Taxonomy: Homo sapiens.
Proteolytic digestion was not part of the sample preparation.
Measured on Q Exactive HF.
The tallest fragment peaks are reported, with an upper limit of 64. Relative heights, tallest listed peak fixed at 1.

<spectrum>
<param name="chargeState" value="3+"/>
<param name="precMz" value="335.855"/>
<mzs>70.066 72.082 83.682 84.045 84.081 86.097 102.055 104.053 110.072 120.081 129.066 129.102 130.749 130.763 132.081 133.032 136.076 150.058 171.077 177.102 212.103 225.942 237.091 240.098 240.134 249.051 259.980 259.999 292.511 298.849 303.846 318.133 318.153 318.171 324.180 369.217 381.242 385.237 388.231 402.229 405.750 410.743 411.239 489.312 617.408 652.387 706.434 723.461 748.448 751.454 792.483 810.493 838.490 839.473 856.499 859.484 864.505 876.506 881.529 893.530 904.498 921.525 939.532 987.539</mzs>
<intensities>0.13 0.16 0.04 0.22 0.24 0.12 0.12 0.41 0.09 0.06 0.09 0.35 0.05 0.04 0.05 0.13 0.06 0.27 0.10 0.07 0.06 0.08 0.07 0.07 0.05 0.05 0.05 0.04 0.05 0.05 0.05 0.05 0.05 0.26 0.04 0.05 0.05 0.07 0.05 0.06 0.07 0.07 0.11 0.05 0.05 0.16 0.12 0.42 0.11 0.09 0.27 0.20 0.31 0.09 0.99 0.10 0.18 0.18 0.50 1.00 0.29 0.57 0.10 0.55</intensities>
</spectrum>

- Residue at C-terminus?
  Methionine (M).

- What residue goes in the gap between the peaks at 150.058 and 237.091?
  The distance between the peaks is 87.033, which fits the residue mass of serine (S), 87.032.

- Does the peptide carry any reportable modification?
  None.

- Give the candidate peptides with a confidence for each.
  EQKKRVSM
ID confidence: 0.98

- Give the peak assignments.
  72.082 = immonium V, 84.045 = immonium E-H2O, 84.081 = immonium K-NH3, 102.055 = a1, 104.053 = immonium M, 150.058 = y1, 237.091 = y2, 240.098 = b2-H2O, 385.237 = b6(2+), 652.387 = b5-H2O, 748.448 = y6, 751.454 = b6-H2O, 838.490 = b7-H2O, 839.473 = b7-NH3, 856.499 = b7, 859.484 = y7-NH3, 876.506 = y7